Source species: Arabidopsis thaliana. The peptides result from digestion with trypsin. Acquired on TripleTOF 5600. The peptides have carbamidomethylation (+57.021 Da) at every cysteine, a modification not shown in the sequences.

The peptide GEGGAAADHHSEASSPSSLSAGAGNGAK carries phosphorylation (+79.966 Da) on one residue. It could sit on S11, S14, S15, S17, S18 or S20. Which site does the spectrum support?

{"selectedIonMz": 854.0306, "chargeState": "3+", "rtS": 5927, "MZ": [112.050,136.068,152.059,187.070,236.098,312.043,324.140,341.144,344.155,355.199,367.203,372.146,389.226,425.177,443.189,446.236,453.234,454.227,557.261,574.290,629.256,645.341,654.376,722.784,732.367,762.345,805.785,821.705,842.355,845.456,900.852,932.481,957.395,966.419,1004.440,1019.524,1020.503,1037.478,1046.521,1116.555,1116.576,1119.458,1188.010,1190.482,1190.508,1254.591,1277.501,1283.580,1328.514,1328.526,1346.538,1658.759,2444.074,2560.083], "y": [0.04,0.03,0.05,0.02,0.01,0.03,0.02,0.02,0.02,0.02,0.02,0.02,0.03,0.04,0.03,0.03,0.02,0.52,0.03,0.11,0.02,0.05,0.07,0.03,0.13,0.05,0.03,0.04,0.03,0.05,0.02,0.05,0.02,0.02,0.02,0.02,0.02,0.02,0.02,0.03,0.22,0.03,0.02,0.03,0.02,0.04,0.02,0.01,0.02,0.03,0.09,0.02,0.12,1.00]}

S15, not S14, is consistent with b14 at 1277.501 and y14 at 1283.580. The modification must be on S15, not on S17, to fit y12 at 1019.524 and y13 at 1116.555. y11 at 932.481, y12 at 1019.524 and y13 at 1116.555 can be matched with the modification on S15, but not with it on S18. The site turns out to be S15: GEGGAAADHHSEASS[+79.9663]PSSLSAGAGNGAK.

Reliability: fairly high
Assigned peaks: 446.236 (y5), 574.290 (y7), 645.341 (y8), 732.367 (y9), 845.456 (y10), 932.481 (y11), 1019.524 (y12), 1116.555 (y13), 1283.580 (y14), 966.419 (y20 2+), 187.070 (b2), 372.146 (b5), 443.189 (b6), 629.256 (b8), 1119.458 (b12), 1190.482 (b13), 1277.501 (b14), 557.261 (y7-NH3), 957.395 (y20-H2O 2+), 425.177 (b6-H2O), 1346.538 (b15-H3PO4), 805.785 (b17-H2O 2+), 344.155 (a5), 2560.083 (precursor)